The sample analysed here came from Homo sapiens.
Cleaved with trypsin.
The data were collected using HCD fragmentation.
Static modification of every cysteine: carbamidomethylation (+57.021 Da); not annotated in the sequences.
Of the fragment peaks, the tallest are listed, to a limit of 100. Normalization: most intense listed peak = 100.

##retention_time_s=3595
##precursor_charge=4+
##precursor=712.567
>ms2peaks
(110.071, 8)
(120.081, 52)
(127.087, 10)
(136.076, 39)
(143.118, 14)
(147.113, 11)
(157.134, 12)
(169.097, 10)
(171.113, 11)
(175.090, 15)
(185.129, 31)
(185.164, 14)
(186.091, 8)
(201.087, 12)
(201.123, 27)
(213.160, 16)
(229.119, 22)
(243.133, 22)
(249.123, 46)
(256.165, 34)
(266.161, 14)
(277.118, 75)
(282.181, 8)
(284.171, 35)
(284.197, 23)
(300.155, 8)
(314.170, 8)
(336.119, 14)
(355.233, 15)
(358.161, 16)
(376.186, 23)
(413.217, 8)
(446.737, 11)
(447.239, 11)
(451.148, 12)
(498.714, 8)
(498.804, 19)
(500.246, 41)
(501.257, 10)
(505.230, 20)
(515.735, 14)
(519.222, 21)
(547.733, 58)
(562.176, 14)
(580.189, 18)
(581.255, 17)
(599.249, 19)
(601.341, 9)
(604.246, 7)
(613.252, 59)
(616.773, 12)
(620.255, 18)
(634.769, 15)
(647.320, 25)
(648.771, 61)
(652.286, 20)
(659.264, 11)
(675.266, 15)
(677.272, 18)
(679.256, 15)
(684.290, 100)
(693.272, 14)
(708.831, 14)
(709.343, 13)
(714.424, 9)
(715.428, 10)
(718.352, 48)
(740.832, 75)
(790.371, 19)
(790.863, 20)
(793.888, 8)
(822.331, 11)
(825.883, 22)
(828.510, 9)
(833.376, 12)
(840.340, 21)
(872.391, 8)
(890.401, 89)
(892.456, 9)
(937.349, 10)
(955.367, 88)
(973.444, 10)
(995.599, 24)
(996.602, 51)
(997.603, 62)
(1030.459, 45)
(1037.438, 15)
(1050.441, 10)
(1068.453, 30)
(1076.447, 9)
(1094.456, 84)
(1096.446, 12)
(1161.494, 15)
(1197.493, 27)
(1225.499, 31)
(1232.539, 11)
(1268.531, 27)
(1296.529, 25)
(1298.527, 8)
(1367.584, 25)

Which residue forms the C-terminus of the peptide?
Lysine (K).

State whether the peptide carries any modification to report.
Yes. The peptide carries the following: oxidation on M18.

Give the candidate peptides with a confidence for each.
FEVEDGYDLEAVLAAMGM(ox)GDAFSEHK
Probability: 99%

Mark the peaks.
imm. H	110.071
imm. F	120.081
imm. Y	136.076
int AV-CO	143.118
y1	147.113
int LA-CO	157.134
int AV	171.113
int LA	185.129
int VL-CO	185.164
int EA	201.087
int EV-CO	201.123
int VL	213.160
int EV	229.119
int LE	243.133
a2	249.123
int LAA	256.165
y2-H2O	266.161
b2	277.118
y2	284.171
int AVL	284.197
int EAV	300.155
int LEA	314.170
int DGY	336.119
int AVLA	355.233
int EVE	358.161
b3	376.186
y3	413.217
int DGYD	451.148
y4	500.246
b4	505.230
y10-CH4SO(2+)	515.735
y9(2+)	519.222
y10(2+)	547.733
y11-CH4SO(2+)	581.255
y11-H2O(2+)	604.246
y11(2+)	613.252
y12-CH4SO(2+)	616.773
b5	620.255
y5	647.320
y12(2+)	648.771
y13-CH4SO(2+)	652.286
b6-H2O	659.264
b6	677.272
y13(2+)	684.290
y14-CH4SO(2+)	708.831
y6	718.352
y14(2+)	740.832
y15(2+)	790.371
y16-CH4SO(2+)	793.888
b7-H2O	822.331
y16(2+)	825.883
y7	833.376
b7	840.340
y8-H2O	872.391
y8	890.401
b8-H2O	937.349
b8	955.367
y10-CH4SO	1030.459
y9	1037.438
b9-H2O	1050.441
b9	1068.453
y10-H2O	1076.447
y10	1094.456
y11-CH4SO	1161.494
b10	1197.493
y11	1225.499
y12-CH4SO	1232.539
b11	1268.531
y12	1296.529

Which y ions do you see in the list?
y1, y2, y3, y4, y5, y6, y7, y8, y9, y10, y11, y12, y13, y14, y15 and y16.

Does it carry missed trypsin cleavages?
It has none.